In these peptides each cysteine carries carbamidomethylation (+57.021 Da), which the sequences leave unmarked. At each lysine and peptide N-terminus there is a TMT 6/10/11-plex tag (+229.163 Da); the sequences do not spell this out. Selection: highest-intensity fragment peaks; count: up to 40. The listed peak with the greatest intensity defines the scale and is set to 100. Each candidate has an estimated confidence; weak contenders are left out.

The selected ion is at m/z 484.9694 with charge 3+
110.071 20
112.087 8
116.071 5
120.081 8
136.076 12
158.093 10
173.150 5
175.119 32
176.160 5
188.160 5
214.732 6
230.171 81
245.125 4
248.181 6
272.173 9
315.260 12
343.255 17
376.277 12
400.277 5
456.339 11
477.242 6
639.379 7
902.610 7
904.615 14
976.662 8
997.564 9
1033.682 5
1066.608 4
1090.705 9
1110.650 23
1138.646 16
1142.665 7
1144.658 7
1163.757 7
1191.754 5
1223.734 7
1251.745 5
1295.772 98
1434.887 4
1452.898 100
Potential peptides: {"IIYKGGTSR": 0.99}
Mods: only the fixed ones; Chemical formula: C60[13C]8H115N15[15N]2O17; Calculated monoisotopic mass: 1451.8866 Da; Bond coverage: 7 of 8; Protein: Gelsolin (GSN, P06396); Location: 545-553; Observed mass: 1451.886 Da; Specificity: one end was not made by the enzyme
Interpreted peaks:
  112.09 immonium R-NH3
  136.08 immonium Y
  158.09 y1-NH3
  175.12 y1
  230.17 intact tag
  245.13 y2-NH3
  315.26 a1
  343.26 b1
  456.34 b2
  477.24 y5
  976.66 b4
  997.56 y7
  1033.68 b5
  1090.71 b6
  1110.65 y8
  1163.76 a7
  1191.75 b7
  1452.90 precursor

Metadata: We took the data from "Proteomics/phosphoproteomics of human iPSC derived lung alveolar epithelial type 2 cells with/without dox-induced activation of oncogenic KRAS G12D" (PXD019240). The origin of the sample is Homo sapiens. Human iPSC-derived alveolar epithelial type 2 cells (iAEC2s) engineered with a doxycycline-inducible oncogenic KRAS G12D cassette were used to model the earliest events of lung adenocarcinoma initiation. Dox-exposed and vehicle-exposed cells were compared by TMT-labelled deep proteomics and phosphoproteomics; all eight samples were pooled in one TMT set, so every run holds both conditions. The protease here was trypsin. Instrument: Q Exactive HF-X. Peaks come from MaxQuant's processed lists, in which most multiply charged fragments are given as 1+.